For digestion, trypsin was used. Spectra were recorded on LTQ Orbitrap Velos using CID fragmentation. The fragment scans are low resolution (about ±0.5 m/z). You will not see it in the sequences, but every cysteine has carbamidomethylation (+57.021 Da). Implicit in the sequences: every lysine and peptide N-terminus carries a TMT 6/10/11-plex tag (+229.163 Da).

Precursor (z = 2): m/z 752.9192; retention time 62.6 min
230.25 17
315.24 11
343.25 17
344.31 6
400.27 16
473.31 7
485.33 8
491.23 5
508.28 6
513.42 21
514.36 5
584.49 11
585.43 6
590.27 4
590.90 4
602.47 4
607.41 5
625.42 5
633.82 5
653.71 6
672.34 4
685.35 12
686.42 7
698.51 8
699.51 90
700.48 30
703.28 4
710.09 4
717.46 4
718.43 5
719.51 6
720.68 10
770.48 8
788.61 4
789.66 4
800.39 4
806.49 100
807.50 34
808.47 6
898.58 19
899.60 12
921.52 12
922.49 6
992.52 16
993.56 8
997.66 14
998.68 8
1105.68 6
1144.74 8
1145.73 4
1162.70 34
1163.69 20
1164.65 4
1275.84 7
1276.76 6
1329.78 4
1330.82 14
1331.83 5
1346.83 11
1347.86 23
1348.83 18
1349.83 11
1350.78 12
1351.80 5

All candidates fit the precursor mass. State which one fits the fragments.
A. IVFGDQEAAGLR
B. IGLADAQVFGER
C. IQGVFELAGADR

B - IGLADAQVFGER. Tally of matched b and y ions: 3 for A, 17 for B and 5 for C.

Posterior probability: 99%
Marked peaks:
m/z 806.49: y7
m/z 699.51: b5
m/z 1162.70: y11
m/z 807.50: y7 M+1
m/z 700.48: b5 M+1
m/z 513.42: b3
m/z 1163.69: y11 M+1
m/z 898.58: b7
m/z 343.25: b1 or y3-H2O
m/z 400.27: b2
m/z 992.52: y9
m/z 997.66: b8
m/z 1330.82: b11
m/z 921.52: y8
m/z 899.60: b7 M+1
m/z 584.49: b4
m/z 315.24: a1
m/z 998.68: b8 M+1
m/z 1144.74: b9
m/z 485.33: a3
m/z 993.56: y9 M+1
m/z 770.48: b6
m/z 508.28: y4
m/z 1105.68: y10
m/z 922.49: y8 M+1
m/z 718.43: y6-NH3
m/z 607.41: y5
m/z 491.23: y4-NH3
m/z 1331.83: b11 M+1
m/z 514.36: b3 M+1
m/z 1145.73: b9 M+1
m/z 717.46: y6-H2O
m/z 788.61: y7-H2O
m/z 590.27: y5-NH3